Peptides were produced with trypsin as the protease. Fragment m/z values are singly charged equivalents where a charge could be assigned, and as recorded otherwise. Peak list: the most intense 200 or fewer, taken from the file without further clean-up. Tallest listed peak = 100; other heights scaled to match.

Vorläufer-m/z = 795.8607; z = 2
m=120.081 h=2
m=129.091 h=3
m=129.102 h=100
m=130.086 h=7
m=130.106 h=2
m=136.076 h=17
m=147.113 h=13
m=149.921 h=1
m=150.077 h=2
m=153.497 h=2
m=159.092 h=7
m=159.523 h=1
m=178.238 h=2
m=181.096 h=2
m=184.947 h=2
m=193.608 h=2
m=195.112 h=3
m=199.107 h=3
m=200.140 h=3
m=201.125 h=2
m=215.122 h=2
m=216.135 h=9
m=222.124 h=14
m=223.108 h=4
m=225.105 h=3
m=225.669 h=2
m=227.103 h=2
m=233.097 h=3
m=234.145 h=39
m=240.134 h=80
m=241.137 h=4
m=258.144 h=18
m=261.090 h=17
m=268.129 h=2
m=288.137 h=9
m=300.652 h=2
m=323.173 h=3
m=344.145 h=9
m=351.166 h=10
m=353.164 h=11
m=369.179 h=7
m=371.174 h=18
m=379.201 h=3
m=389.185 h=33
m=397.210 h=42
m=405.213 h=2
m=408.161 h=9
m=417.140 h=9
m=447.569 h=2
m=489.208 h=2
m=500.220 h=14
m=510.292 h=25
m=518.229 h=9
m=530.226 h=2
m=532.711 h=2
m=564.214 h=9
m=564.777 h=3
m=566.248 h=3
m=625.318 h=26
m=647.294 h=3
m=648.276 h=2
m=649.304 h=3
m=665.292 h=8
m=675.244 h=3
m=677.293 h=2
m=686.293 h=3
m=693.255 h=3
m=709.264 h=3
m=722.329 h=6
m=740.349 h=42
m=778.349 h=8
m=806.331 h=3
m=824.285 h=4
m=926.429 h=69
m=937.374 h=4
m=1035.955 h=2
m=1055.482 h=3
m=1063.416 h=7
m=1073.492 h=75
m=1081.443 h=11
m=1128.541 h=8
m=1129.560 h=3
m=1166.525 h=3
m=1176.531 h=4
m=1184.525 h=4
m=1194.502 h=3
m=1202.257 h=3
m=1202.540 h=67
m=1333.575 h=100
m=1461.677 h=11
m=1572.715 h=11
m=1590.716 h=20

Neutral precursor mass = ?
1589.707 Da = 2 × (m/z − 1.00728).

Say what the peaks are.
- imm(F), 120.081
- y1-H2O, 129.102
- y1-NH3, 130.086
- y1-H2O iso1, 130.106
- imm(Y), 136.076
- y1, 147.113
- imm(W), 159.092
- y2-H2O, 216.135
- internal ME-CO, 233.097
- y2, 234.145
- b2-H2O, 240.134
- b2-H2O iso1, 241.137
- b2, 258.144
- internal ME, 261.090
- internal DDL, 344.145
- b3-H2O, 371.174
- y3-H2O, 379.201
- b3, 389.185
- y3, 397.210
- internal MEF, 408.161
- internal WDD, 417.140
- b4-H2O, 500.220
- y4, 510.292
- b4, 518.229
- internal WDDL, 530.226
- b8-NH3++, 532.711
- y5, 625.318
- b5-H2O, 647.294
- b5-NH3, 648.276
- b5, 665.292
- y6-H2O, 722.329
- y6, 740.349
- y7, 926.429
- y8-H2O, 1055.482
- b8-H2O, 1063.416
- y8, 1073.492
- b8, 1081.443
- a9, 1166.525
- y9-H2O, 1184.525
- b9, 1194.502
- y9, 1202.540
- y10, 1333.575
- y11, 1461.677
- p, 1590.716

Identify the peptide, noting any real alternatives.
- EKMEFWDDLYSK: 99%

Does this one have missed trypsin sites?
The count is 1, after K2.

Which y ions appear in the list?
y1, y2, y3, y4, y5, y6, y7, y8, y9, y10 and y11.

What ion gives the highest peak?
m/z: 1333.575 | Ion: y10 | Description: the last 10 residues (MEFWDDLYSK), charge 1+